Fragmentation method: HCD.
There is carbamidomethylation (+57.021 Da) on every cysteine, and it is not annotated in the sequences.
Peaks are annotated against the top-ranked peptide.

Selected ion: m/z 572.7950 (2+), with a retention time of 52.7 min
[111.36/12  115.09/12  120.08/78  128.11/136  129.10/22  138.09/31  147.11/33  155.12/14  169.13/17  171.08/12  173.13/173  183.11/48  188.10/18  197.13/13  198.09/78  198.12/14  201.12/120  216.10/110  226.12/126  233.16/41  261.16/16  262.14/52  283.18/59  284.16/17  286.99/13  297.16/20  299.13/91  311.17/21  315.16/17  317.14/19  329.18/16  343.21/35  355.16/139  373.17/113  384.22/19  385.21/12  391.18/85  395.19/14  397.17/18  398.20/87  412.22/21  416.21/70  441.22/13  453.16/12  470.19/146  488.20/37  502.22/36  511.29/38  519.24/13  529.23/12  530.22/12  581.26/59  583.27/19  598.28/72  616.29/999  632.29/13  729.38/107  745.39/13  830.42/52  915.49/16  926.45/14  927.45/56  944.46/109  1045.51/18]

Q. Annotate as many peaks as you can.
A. 129.10 [y1-H2O+] | 147.11 [y1+] | 173.13 [a2+] | 183.11 [b2-H2O+] | 188.10 [int. TN-CO] | 198.09 [int. TN-H2O] | 198.12 [int. PQ-CO] | 201.12 [b2+] | 216.10 [int. TN] | 226.12 [int. PQ] | 262.14 [y2+] | 297.16 [b3-H2O+] | 299.13 [int. TNT-H2O] | 311.17 [int. NTI-H2O] | 315.16 [b3+] | 317.14 [int. TNT] | 329.18 [int. NTI] | 355.16 [int. PQE] | 373.17 [y3-H2O+] | 391.18 [y3+] | 398.20 [b4-H2O+] | 416.21 [b4+] | 470.19 [int. PQED] | 502.22 [y4-NH3+] | 511.29 [b5-H2O+] | 519.24 [y4+] | 598.28 [y5-H2O+] | 616.29 [y5+] | 729.38 [y6+] | 830.42 [y7+] | 926.45 [y8-H2O+] | 927.45 [y8-NH3+] | 944.46 [y8+] | 1045.51 [y9+]

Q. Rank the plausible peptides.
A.
* VTNTIPQEDK (very strong)

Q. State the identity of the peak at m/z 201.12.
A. The peak at m/z 201.12 is assigned to b2+, which represents the first 2 residues (VT), charge 1+.

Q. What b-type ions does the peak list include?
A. b2, b3 and b4.

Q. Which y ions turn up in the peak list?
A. y1, y2, y3, y4, y5, y6, y7, y8 and y9.